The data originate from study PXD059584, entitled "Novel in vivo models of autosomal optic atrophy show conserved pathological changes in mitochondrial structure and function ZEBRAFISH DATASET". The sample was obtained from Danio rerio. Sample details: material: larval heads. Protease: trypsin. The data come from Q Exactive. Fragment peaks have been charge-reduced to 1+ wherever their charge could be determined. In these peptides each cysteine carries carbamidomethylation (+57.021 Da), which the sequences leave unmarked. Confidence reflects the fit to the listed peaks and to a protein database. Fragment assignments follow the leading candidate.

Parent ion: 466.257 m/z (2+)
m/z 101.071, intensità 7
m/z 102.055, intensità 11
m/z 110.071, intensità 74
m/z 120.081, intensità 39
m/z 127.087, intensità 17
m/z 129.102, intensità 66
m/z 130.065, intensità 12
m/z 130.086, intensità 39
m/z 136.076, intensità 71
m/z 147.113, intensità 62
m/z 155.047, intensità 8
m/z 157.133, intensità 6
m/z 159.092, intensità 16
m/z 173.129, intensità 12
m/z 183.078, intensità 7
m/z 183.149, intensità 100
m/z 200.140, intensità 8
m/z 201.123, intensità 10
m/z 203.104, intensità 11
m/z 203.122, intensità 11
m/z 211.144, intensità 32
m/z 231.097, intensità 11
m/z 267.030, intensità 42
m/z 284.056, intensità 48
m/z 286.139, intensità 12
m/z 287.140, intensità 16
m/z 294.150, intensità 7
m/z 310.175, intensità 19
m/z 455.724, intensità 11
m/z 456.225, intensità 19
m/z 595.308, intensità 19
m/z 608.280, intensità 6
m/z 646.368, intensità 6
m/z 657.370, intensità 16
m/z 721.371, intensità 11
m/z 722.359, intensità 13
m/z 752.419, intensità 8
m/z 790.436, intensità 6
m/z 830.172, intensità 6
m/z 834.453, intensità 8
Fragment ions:
* 147.11 = y_1
* 294.15 = y_2
* 608.28 = y_4
* 721.37 = y_5
* 834.45 = y_6
* 211.14 = b_2
* 129.10 = y_1-H2O
* 130.09 = y_1-NH3
* 657.37 = y_5-CH4SO
* 183.15 = a_2
* 101.07 = imm. Q
* 159.09 = imm. W
Interpretation: PIIQWM[Oxidation]K [highly likely]
Modifications: oxidation on M6
Elemental formula: C44H70N10O10S
Theoretical neutral mass: 930.4997 Da
Cleavages seen: 5 of 6
Source protein: Titin isoform X1 (ttn.2, A0AC58GHF7)
Taxon: Danio rerio
Observed mass: 930.499 Da
Residues the ladder does not order: Q4-W5